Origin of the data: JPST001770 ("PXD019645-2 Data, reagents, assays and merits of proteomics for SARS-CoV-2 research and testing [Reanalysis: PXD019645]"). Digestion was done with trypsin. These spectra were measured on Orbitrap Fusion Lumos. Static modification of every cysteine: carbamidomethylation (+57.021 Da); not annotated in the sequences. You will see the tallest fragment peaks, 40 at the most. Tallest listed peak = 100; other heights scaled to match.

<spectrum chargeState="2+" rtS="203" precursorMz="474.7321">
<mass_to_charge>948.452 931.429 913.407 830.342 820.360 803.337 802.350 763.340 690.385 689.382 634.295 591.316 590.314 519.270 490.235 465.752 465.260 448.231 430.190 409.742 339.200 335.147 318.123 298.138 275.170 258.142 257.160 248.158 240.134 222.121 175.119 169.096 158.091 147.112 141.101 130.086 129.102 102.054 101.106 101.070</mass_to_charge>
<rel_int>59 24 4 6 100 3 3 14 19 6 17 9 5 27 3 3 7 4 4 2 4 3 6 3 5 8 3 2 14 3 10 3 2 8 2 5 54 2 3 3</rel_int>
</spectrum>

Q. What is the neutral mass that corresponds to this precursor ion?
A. It is 947.450 Da, since (m/z − 1.00728) × 2 gives that value.

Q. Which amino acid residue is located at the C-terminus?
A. Arginine, written R.

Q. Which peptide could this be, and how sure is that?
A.
1) KGEDALCR	99%

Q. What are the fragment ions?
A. 101.106: a1; 102.054: imm. E; 158.091: y1-NH3; 169.096: b2-NH3; 175.119: y1; 298.138: b3-NH3; 318.123: y2-NH3; 335.147: y2; 430.190: b4; 448.231: y3; 519.270: y4; 634.295: y5; 763.340: y6; 802.350: y7-H2O; 803.337: y7-NH3; 820.360: y7; 948.452: prec

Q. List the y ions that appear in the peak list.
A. y1, y2, y3, y4, y5, y6 and y7.

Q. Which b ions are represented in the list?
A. b4.

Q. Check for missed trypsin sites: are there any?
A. 1; cleavage was missed after K1.

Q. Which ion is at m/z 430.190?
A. The signal at m/z 430.190 corresponds to b4, namely the first 4 residues (KGED), charge 1+.